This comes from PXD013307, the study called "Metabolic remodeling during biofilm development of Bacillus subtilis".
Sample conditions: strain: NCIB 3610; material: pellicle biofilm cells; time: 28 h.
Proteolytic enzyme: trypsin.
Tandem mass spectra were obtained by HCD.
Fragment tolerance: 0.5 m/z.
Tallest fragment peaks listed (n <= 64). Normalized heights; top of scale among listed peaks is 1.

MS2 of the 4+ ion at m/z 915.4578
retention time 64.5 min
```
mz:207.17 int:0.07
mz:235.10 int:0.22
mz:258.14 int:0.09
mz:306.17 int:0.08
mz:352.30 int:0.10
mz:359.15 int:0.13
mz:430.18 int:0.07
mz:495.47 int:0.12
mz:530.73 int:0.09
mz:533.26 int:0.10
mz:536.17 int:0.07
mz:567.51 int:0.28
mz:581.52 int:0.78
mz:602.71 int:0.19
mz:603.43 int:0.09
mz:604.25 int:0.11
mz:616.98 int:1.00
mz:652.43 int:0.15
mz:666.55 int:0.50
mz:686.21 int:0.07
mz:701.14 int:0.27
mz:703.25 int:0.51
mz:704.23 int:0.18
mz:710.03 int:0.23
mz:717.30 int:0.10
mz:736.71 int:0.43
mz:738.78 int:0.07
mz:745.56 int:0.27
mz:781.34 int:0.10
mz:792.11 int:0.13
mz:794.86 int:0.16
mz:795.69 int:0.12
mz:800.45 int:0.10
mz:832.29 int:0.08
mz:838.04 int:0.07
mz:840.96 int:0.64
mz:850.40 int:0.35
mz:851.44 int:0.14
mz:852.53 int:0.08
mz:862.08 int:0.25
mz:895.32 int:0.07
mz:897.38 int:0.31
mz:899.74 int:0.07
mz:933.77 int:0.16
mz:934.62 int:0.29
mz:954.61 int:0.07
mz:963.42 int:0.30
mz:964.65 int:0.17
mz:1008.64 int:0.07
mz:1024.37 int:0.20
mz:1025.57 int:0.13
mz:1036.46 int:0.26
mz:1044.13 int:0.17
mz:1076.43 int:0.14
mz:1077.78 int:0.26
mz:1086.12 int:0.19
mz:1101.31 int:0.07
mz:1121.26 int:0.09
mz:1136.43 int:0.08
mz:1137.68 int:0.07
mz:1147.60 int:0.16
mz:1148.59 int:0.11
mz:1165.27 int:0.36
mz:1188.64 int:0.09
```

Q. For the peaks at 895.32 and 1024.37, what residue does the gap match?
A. The spacing comes out at 129.05. That corresponds to glutamate (E), residue mass 129.04.

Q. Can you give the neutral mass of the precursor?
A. Using (m/z − 1.00728) × 4, the mass is 3657.802 Da.

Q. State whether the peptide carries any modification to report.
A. Modifications to report: none.

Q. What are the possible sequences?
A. GDWATHNIEHAVSAVYDIPHAGGLAILFPNWMR, 99%

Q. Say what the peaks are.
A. 306.17: y2, 703.25: y5, 352.30: y5++, 850.40: y6, 963.42: y7, 1076.43: y8, 1147.60: y9, 792.11: y14++, 897.38: y16++, 954.61: y17++, 1036.46: y18++, 1121.26: y20++, 359.15: b3, 430.18: b4, 895.32: b8, 1024.37: b9, 581.52: b10++, 616.98: b11++, 666.55: b12++, 710.03: b13++, 745.56: b14++, 933.77: b17++, 738.78: b20+++, 800.45: b23+++, 838.04: b24+++, 899.74: b26+++, 686.21: y5-NH3, 832.29: y6-H2O or b24-H2O+++, 704.23: y5 13C, 851.44: y6 13C, 1025.57: b9 13C, 1148.59: y9 13C

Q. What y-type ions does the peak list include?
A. y2, y5, y6, y7, y8, y9, y14, y16, y17, y18 and y20.

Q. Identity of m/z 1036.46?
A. The peak at m/z 1036.46 is assigned to y18++, which represents the last 18 residues (YDIPHAGGLAILFPNWMR), charge 2+.